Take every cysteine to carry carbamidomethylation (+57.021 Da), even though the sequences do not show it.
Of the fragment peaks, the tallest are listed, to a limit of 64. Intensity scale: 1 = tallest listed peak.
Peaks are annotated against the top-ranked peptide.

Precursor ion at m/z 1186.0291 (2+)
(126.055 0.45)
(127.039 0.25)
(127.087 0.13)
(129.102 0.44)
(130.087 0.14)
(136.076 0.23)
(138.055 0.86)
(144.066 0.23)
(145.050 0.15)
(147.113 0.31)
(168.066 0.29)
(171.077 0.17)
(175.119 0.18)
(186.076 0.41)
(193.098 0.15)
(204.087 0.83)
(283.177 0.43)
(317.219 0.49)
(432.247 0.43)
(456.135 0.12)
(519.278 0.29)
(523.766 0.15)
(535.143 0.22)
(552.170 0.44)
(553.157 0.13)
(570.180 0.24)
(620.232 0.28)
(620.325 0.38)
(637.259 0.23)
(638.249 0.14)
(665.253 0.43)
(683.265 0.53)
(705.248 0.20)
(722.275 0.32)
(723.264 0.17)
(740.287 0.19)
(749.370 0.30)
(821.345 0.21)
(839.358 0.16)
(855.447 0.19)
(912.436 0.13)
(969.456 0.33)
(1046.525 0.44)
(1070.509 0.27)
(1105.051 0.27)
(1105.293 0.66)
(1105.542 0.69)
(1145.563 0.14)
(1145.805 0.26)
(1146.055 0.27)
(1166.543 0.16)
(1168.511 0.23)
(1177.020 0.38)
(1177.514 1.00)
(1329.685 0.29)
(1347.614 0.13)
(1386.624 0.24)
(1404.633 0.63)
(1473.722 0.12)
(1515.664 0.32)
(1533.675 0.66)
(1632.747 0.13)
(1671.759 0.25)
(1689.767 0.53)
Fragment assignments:
147.11 y1
317.22 y3
456.14 b4
570.18 b5
683.27 b6
740.29 b7
839.36 b8
129.10 y1-H2O
130.09 y1-NH3
1166.54 y11-NH3
1386.62 y13-NH3
1515.66 y14-NH3
1671.76 y16-NH3
552.17 b5-H2O
553.16 b5-NH3
665.25 b6-H2O
722.28 b7-H2O
723.26 b7-NH3
821.35 b8-H2O
1177.02 precursor-H2O(2+)
1177.51 precursor-NH3(2+)
136.08 immonium Y
Sequences that fit:
#1 (-17.03)-QDNDNIGVEGYNTGYETSNGIK (prob. 90%)
Precursor mass error: +8.0 ppm
Intensity explained: 34%
Backbone bonds with an ion: 7 of 21
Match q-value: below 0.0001
Taxon: Bombyx mori
Measured neutral mass: 2370.044 Da
Order not shown by the fragments: Q1-D4, E9-N19, G20-I21

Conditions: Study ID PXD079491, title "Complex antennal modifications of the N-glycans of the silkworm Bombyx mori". This one is from Bombyx mori. The protease here was trypsin. Mass spectrometer: Q Exactive HF. Fragmentation method: HCD.